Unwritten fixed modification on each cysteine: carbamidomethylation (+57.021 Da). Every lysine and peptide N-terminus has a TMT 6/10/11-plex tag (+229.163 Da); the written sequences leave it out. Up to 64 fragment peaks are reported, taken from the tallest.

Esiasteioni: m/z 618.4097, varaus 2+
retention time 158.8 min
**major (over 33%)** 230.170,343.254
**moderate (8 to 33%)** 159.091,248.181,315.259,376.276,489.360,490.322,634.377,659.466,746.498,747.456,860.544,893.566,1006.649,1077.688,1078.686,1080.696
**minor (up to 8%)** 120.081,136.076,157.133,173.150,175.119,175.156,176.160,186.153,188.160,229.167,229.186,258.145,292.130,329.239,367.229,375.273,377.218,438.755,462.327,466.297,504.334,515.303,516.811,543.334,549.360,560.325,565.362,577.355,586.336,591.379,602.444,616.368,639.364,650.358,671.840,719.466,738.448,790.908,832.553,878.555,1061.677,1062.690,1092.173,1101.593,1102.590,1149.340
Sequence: LFSGILK (uncertain); IFSGLLK (outside chance)
Observed mass: 1234.805 Da
Interpreted peaks (best match): {"120.08": "immonium F", "230.17": "intact tag", "258.15": "int. SGI", "292.13": "int. FSG", "315.26": "a1", "343.25": "b1", "376.28": "y1", "462.33": "a2", "489.36": "y2", "490.32": "b2", "549.36": "a3", "577.36": "b3", "602.44": "y3", "616.37": "b4-H2O", "634.38": "b4", "659.47": "y4", "719.47": "a5", "746.50": "y5", "747.46": "b5", "832.55": "a6", "860.54": "b6", "893.57": "y6"}

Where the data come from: The sample was obtained from Homo sapiens. Conditions of this sample: material: lung tissue; clinical group: never-smoker lung adenocarcinoma without EGFR or ALK alteration; extract: tryptic peptides, high-pH reversed-phase fraction, global proteome; fraction: 10. Cleaved with trypsin. Mass spectrometer: Q Exactive. Fragmentation method: HCD.